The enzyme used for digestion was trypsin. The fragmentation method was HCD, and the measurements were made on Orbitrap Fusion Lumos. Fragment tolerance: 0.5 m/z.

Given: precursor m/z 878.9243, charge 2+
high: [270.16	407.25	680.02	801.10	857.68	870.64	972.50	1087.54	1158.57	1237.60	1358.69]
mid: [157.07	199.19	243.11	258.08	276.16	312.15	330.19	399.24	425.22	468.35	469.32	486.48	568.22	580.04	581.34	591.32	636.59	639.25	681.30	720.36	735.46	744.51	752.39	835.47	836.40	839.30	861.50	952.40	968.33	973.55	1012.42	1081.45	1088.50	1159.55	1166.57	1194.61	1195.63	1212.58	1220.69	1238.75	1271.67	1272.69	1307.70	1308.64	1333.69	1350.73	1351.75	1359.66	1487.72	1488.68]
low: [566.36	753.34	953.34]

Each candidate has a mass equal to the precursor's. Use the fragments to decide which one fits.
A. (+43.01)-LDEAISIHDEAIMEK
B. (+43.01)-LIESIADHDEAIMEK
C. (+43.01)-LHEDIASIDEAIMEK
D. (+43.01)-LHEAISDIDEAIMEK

The answer is B. A count of matched b and y ions gives 12 for A, 23 for B, 10 for C and 10 for D.

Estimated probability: 85%
Assignments: y10 at 1158.57 | y3 at 407.25 | y12 at 1358.69 | y14^2+ at 801.10 | b11 at 1237.60 | y9 at 1087.54 | y8 at 972.50 | y12^2+ at 680.02 | b2 at 270.16 | b4-18 at 468.35 | y10 isotope at 1159.55 | b3 at 399.24 | y13 at 1487.72 | y12 isotope at 1359.66 | y7 at 835.47 | y2 at 276.16 | y13^2+ at 744.51 | y13 isotope at 1488.68 | b1 at 157.07 | y11 at 1271.67 | b11 isotope at 1238.75 | y11^2+ at 636.59 | y9 isotope at 1088.50 | y11 isotope at 1272.69 | y10^2+ at 580.04 | y6 at 720.36 | b5-18 at 581.34 | b10 at 1166.57 | b12 at 1350.73 | y13-18^2+ at 735.46 | y8 isotope at 973.55 | b4-18 isotope at 469.32 | b12 isotope at 1351.75 | y5 at 591.32 | y7 isotope at 836.40